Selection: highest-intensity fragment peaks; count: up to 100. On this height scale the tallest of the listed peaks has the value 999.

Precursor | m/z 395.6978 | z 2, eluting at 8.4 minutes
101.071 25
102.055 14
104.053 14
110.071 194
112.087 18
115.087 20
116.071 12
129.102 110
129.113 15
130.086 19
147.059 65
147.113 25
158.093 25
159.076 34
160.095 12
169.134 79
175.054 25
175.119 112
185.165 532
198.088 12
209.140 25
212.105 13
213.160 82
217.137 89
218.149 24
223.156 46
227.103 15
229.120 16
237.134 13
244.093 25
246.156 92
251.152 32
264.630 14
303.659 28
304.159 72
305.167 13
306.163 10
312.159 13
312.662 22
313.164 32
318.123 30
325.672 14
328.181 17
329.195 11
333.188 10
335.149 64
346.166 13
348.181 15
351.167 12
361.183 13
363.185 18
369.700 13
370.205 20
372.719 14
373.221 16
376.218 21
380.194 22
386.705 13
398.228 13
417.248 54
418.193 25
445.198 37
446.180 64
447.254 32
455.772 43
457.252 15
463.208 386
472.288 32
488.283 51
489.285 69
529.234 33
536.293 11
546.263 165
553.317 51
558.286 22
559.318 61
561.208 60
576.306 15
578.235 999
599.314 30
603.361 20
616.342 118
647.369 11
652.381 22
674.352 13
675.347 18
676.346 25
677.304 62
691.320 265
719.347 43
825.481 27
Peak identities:
imm(Q)	101.071
imm(R-NH3)	112.087
imm(R)	129.113
y1-NH3+	158.093
y1+	175.119
a2+	185.165
b2+	213.160
internal ID	229.120
internal DQ	244.093
y3-NH3+	318.123
y3+	335.149
y6++	346.166
y4-H2O+	445.198
y4-NH3+	446.180
y4+	463.208
y5-NH3+	561.208
y5+	578.235
y6+	691.320
Best hit: VIDQGCR 99%
Mods: none
Elemental formula: C31H55N11O11S
Precursor error: +0.9 ppm
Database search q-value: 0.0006
From protein: 3-isopropylmalate dehydrogenase (leuB, B2UQ84)
Organism: Akkermansia muciniphila
Precursor neutral mass: 789.381 Da
Order not shown by the fragments: G5-C6

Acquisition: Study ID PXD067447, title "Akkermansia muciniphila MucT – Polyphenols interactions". Organism of origin: Akkermansia muciniphila ATCC BAA-835. Conditions of this sample: strain: MucT (ATCC BAA-835); material: cells; medium: basal medium; treatment: vehicle control; time: 21 h. Proteins were digested with trypsin. For these measurements the instrument was Orbitrap Exploris 480 and fragmentation was done by HCD.